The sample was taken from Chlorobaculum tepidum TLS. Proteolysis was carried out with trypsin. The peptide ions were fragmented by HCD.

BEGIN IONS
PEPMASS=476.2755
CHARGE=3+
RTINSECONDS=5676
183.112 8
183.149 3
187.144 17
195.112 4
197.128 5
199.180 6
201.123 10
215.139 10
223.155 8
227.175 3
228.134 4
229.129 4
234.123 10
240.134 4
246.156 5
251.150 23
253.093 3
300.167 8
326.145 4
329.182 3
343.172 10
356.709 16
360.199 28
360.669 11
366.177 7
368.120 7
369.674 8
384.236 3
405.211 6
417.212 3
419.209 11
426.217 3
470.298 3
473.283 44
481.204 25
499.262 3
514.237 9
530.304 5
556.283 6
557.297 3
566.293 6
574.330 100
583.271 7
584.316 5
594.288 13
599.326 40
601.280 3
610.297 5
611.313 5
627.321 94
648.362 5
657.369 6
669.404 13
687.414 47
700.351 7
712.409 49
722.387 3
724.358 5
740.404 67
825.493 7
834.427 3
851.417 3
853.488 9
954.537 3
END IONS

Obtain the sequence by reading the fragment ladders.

The precursor ion (m/z 476.2755, charge 3+) has a neutral mass of 1425.805 Da.

y ions in order from the C-terminus, measured from water plus a proton (19.018):
y2 246.156: +227.138 = possibly A + R, or L/I + N, or Q + V (order not shown)
y3 360.199: +114.043 = N
y4 473.283: +113.084 = L/I
y5 574.330: +101.047 = T
y6 687.414: +113.084 = L/I
Remainder from the last y ion to MH+: 739.40 = an open gap

Here is the b series, read from the N-terminus and starting from a proton (1.007):
b2 228.134: +227.127 = possibly A + R, or L/I + N, or Q + V (order not shown)
b3 384.236: +156.102 = R
b4 499.262: +115.026 = D
b5 556.283: +57.021 = G
b6 627.321: +71.038 = A
b7 740.404: +113.083 = L/I
b8 853.488: +113.084 = L/I
b9 954.537: +101.049 = T

Putting the steps together: [227.127]RDGALLTLN[227.138]. This is not a full sequence. Read L as L or I.

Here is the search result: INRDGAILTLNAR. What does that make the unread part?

IN weighs 227.127, for the gap of 227.127.
AR weighs 227.138, for the gap of 227.138.
Peptide mass: 1425.805 Da (calculated).

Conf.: 99%
Assigned peaks: 187.144 [int. LT-CO], 197.128 [int. LT-H2O], 199.180 [int. IL-CO], 215.139 [int. LT], 227.175 [int. IL], 228.134 [b2], 229.129 [y2-NH3], 246.156 [y2], 329.182 [int. TLN], 343.172 [y3-NH3], 360.199 [y3], 384.236 [b3], 473.283 [y4], 499.262 [b4], 556.283 [b5], 574.330 [y5], 599.326 [a6], 610.297 [b6-NH3], 627.321 [b6], 648.362 [y12-H2O^2], 657.369 [y12^2], 669.404 [y6-H2O], 687.414 [y6], 712.409 [a7], 722.387 [b7-H2O], 740.404 [b7], 825.493 [a8], 853.488 [b8], 954.537 [b9]